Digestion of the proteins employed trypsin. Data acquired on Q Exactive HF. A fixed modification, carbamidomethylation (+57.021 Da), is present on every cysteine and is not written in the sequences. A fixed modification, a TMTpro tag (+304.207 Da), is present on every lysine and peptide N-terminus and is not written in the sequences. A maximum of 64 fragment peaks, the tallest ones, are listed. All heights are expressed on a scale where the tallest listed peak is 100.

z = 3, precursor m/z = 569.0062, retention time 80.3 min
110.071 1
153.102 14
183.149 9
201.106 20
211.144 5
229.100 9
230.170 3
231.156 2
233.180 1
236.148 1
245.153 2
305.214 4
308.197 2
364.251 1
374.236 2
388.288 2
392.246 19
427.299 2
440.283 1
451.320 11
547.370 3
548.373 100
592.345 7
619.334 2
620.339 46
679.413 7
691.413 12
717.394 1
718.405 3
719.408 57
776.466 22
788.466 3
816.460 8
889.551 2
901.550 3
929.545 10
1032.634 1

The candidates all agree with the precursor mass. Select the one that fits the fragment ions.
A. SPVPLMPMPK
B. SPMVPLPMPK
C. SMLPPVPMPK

B; SPMVPLPMPK. Matched b and y ions by option: 6 for A, 10 for B and 6 for C.

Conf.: high, 99%
Interpreted peaks: 451.320 y_1, 548.373 y_2, 679.413 y_3, 776.466 y_4, 889.551 y_5, 392.246 b_1, 620.339 b_3, 719.408 b_4, 816.460 b_5, 929.545 b_6, 364.251 a_1, 592.345 a_3, 691.413 a_4, 788.466 a_5, 901.550 a_6, 183.149 int(PL-CO), 201.106 int(PM-CO), 211.144 int(PL), 229.100 int(PM), 308.197 int(PLP), 305.214 cleaved tag